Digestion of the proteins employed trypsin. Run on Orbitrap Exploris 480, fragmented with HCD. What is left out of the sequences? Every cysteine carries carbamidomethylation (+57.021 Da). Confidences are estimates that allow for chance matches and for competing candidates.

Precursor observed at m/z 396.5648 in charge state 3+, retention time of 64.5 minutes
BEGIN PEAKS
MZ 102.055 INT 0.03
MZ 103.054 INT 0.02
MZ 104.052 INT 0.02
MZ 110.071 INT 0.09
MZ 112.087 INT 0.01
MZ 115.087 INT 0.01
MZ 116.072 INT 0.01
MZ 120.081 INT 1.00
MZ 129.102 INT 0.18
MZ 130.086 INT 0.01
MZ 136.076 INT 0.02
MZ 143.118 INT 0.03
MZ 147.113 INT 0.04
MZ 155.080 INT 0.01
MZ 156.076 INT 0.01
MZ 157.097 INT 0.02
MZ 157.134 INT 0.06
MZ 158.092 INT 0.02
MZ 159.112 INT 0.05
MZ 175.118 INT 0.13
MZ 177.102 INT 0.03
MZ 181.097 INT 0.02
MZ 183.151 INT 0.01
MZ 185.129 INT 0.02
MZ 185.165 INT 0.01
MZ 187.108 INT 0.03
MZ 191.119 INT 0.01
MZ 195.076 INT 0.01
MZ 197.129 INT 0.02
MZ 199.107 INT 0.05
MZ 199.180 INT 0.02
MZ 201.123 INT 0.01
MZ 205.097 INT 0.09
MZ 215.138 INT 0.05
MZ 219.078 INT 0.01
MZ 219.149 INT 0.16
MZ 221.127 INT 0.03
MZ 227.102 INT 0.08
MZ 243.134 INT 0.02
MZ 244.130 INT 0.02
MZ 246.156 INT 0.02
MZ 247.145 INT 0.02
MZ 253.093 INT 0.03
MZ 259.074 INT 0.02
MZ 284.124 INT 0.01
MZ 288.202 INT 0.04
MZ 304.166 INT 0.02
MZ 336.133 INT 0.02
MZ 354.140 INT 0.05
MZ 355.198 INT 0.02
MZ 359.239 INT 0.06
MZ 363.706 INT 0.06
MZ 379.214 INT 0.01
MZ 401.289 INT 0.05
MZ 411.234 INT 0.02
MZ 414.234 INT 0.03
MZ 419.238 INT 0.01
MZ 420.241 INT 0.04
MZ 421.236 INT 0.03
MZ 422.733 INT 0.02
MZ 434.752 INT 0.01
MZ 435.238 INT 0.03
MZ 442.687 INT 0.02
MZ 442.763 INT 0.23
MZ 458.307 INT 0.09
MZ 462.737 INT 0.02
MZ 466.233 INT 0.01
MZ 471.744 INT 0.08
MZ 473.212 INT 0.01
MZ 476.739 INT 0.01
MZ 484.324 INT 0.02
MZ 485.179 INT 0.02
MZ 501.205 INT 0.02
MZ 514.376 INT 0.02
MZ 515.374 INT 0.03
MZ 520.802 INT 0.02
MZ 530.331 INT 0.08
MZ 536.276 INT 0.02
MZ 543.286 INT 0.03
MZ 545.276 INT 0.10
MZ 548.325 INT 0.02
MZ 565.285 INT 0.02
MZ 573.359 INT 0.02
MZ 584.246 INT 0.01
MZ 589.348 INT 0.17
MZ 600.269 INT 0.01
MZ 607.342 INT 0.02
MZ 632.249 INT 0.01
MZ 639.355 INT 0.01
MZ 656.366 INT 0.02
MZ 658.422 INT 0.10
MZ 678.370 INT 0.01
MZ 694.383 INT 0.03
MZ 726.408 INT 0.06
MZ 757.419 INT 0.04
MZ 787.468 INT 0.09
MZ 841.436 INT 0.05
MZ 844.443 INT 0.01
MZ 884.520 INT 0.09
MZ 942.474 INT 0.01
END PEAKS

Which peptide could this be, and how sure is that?
FGVPEKEILR
Reliability: confident, 99%

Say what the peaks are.
175.118 (y1 +R), 288.202 (y2 +L), 401.289 (y3 +I), 530.331 (y4 +E), 658.422 (y5 +K), 787.468 (y6 +E), 884.520 (y7 +P), 442.763 (y7++), 520.802 (y9++ +GV), 205.097 (b2 +FG), 304.166 (b3 +V), 158.092 (y1-NH3), 177.102 (a2), 129.102 (internal-GV-CO), 157.097 (internal-GV), 197.129 (internal-VP), 199.107 (internal-PE-CO), 215.138 (internal-EI-CO), 227.102 (internal-PE), 243.134 (internal-EI), 355.198 (internal-PEK), 102.055 (imm(E)), 112.087 (imm(R-NH3)), 120.081 (imm(F))
Likely also present: VFTDHMVLAR [z=3] - 246.156 (y2), 247.145 (b2), 359.239 (y3), 458.307 (y4), 589.348 (y5), 726.408 (y6), 841.436 (y7)